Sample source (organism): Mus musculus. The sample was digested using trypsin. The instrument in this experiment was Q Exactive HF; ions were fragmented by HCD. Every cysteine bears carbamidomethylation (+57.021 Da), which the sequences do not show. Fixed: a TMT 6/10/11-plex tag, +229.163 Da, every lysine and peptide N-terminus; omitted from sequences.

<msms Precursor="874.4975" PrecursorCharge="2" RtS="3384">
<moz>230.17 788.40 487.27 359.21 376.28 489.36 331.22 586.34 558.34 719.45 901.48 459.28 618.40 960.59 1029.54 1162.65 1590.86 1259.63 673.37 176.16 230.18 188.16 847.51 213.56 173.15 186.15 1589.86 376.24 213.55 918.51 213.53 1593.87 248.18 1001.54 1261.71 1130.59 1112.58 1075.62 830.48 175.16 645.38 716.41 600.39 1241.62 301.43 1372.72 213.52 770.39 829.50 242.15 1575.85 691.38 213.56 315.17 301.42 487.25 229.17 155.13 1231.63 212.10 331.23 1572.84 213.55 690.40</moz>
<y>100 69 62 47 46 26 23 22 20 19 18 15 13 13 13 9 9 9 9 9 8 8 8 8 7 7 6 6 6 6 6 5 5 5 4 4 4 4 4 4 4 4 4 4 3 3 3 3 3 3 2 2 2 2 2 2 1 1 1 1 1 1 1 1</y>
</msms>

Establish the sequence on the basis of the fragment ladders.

The precursor's neutral mass is 1746.980 Da, given m/z 874.4975 and charge 2+.

y series, reading in from the C-terminus, initial value water plus a proton (19.018):
y1 376.28: +357.26 = K(+229.16)
y2 489.36: +113.08 = L/I
y3 618.40: +129.04 = E
y4 719.45: +101.05 = T
y5 847.51: +128.06 = Q
y6 960.59: +113.08 = L/I
y7 1075.62: +115.03 = D
y8 1162.65: +87.03 = S
y9 1261.71: +99.06 = V
Mass difference, last y ion to MH+: 486.28 = a gap consistent with A + W, or E + Q, after taking off the terminal +229.16

b series | from N-terminus | start H+ (1.007):
b1 359.21: +358.20 = E with the terminal +229.16
b2 487.27: +128.06 = Q
b3 586.34: +99.07 = V
b4 673.37: +87.03 = S
b5 788.40: +115.03 = D
b6 901.48: +113.08 = L/I
b7 1029.54: +128.06 = Q
b8 1130.59: +101.05 = T
b9 1259.63: +129.04 = E
b10 1372.72: +113.09 = L/I
Final b -> MH+ less water: 357.26 = K(+229.16)

The peptide EQVSDLQTELK is the match, with a theoretical mass of 1746.977 Da. These steps cannot tell L from I.

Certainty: 0.99
Assignments:
cleaved tag	230.17
b5	788.40
b2	487.27
b1	359.21
y1	376.28
y2	489.36
a1	331.22
b3	586.34
a3	558.34
y4	719.45
b6	901.48
a2	459.28
y3	618.40
y6	960.59
b7	1029.54
y8	1162.65
b9	1259.63
b4	673.37
y5	847.51
a7	1001.54
y9	1261.71
b8	1130.59
b8-H2O	1112.58
y7	1075.62
y5-NH3	830.48
a4	645.38
y3-H2O	600.39
b9-H2O	1241.62
b10	1372.72
b5-H2O	770.39
y5-H2O	829.50
LQ internal	242.15
QVS internal	315.17
a9	1231.63